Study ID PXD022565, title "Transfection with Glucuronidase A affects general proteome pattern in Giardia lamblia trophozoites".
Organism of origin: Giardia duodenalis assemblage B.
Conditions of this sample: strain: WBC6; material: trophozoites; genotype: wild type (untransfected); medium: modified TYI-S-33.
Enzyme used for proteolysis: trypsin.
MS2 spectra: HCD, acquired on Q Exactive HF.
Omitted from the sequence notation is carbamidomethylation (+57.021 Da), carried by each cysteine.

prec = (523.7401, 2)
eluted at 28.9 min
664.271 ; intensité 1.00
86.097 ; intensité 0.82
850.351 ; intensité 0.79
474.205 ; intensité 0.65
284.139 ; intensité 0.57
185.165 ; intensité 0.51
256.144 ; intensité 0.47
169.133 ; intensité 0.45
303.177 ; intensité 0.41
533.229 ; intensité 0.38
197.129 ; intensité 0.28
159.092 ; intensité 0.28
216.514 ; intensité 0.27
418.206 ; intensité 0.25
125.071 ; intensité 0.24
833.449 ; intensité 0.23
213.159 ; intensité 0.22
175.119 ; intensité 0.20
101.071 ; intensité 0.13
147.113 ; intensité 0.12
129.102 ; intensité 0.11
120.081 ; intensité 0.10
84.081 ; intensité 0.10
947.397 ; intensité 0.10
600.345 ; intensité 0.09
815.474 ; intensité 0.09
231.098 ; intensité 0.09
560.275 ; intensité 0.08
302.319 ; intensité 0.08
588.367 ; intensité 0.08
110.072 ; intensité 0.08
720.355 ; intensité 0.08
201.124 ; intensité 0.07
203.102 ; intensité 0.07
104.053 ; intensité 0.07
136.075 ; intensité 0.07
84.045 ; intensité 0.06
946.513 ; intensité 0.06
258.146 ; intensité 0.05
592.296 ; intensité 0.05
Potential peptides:
1. VPWMDDAGR: 99%
Explained intensity: 60% | Source protein: Glutamate dehydrogenase (QR46_0935, A0A132NY99)
What each peak is:
664.271 ; intensité 1.00 y6
86.097 ; intensité 0.82 ?
850.351 ; intensité 0.79 y7
474.205 ; intensité 0.65 y8++
284.139 ; intensité 0.57 int. PW
185.165 ; intensité 0.51 ?
256.144 ; intensité 0.47 int. PW-CO
169.133 ; intensité 0.45 a2
303.177 ; intensité 0.41 y3
533.229 ; intensité 0.38 y5
197.129 ; intensité 0.28 b2
159.092 ; intensité 0.28 immonium W
216.514 ; intensité 0.27 ?
418.206 ; intensité 0.25 y4
125.071 ; intensité 0.24 ?
833.449 ; intensité 0.23 ?
213.159 ; intensité 0.22 ?
175.119 ; intensité 0.20 y1
101.071 ; intensité 0.13 ?
147.113 ; intensité 0.12 ?
129.102 ; intensité 0.11 ?
120.081 ; intensité 0.10 ?
84.081 ; intensité 0.10 ?
947.397 ; intensité 0.10 y8
600.345 ; intensité 0.09 ?
815.474 ; intensité 0.09 ?
231.098 ; intensité 0.09 ?
560.275 ; intensité 0.08 ?
302.319 ; intensité 0.08 ?
588.367 ; intensité 0.08 ?
110.072 ; intensité 0.08 ?
720.355 ; intensité 0.08 ?
201.124 ; intensité 0.07 ?
203.102 ; intensité 0.07 ?
104.053 ; intensité 0.07 immonium M
136.075 ; intensité 0.07 ?
84.045 ; intensité 0.06 ?
946.513 ; intensité 0.06 ?
258.146 ; intensité 0.05 ?
592.296 ; intensité 0.05 ?